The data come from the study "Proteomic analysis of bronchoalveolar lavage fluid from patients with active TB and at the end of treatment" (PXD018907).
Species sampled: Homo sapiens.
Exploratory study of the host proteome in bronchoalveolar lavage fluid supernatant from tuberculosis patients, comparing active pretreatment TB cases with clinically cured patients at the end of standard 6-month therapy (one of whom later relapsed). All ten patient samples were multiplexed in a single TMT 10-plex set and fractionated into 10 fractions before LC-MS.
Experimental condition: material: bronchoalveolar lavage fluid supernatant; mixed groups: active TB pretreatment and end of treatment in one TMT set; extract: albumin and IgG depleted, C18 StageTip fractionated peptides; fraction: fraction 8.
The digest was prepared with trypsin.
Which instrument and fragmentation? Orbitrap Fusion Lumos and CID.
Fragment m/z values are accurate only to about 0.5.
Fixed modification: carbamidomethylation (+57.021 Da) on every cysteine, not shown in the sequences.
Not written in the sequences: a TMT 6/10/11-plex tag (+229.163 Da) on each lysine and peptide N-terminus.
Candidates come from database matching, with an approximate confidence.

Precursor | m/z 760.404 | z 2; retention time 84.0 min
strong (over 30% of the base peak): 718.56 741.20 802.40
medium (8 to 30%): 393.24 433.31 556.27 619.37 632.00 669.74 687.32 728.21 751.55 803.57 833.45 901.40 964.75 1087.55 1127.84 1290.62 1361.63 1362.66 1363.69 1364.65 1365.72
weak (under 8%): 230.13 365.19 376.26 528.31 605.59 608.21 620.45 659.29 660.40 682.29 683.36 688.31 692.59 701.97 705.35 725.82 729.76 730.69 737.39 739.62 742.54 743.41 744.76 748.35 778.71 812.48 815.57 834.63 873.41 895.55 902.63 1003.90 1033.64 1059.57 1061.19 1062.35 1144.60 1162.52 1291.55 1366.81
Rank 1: YYMDVWGK [99%]
Calculated mass: 1518.7947 Da
Explained intensity: 47%
Bond coverage: 7 of 7
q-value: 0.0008
Source protein: Immunoglobulin mu heavy chain (P0DOX6)
Taxon: Homo sapiens
Measured neutral mass: 1518.793 Da
Residues whose order the peaks leave open: none
Fragment ions:
376.26,y1 +K
433.31,y2 +G
619.37,y3 +W
718.56,y4 +V
833.45,y5 +D
393.24,b1 +Y
556.27,b2 +Y
687.32,b3 +M
802.40,b4 +D
901.40,b5 +V
1087.55,b6 +W
1144.60,b7 +G
815.57,y5-H2O
365.19,a1
528.31,a2
659.29,a3
873.41,a5
1059.57,a6
751.55,prec-H2O++
620.45,y3 M+1
688.31,b3 M+1
803.57,b4 M+1
834.63,y5 M+1